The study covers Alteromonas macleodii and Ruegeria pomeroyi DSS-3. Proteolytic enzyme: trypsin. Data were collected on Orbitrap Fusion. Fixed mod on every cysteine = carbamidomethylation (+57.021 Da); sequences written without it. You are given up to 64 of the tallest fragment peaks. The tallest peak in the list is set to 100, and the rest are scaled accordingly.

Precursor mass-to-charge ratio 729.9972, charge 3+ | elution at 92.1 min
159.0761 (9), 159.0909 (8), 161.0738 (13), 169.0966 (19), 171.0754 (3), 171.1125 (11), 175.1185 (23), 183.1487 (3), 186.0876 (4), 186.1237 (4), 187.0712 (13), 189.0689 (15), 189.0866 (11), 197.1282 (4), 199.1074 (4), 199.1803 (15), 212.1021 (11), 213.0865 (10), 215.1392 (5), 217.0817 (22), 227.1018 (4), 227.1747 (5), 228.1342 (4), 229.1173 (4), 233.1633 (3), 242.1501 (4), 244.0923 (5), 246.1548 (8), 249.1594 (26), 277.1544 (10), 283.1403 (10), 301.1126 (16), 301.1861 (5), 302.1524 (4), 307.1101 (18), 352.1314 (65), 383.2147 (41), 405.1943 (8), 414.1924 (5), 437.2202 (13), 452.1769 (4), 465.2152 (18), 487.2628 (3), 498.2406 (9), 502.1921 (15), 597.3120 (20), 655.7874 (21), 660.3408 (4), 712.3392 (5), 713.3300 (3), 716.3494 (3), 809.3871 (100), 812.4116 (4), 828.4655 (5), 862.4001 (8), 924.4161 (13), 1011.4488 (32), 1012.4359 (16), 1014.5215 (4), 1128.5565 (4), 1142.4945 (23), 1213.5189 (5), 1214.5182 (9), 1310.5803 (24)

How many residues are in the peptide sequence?
20 amino acid residues.

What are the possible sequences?
1. GMYILGENPAMSDPDVDHAR (very strong, 99%)

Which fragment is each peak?
159.0761  int GE-CO
161.0738  a2
169.0966  int PA
171.1125  int LG
175.1185  y1
187.0712  int GE
189.0689  b2
199.1803  int IL-CO
212.1021  int NP
213.0865  int DP
227.1747  int IL
244.0923  int EN
246.1548  y2
249.1594  int YI-CO
277.1544  int YI
283.1403  int NPA
301.1126  int GEN
352.1314  b3
383.2147  y3
405.1943  y7^2
437.2202  a4
465.2152  b4
498.2406  y4
502.1921  int PAMSD
597.3120  y5
655.7874  y12^2
712.3392  y6
809.3871  y7
862.4001  y16^2
924.4161  y8
1011.4488  y9
1142.4945  y10
1213.5189  y11
1310.5803  y12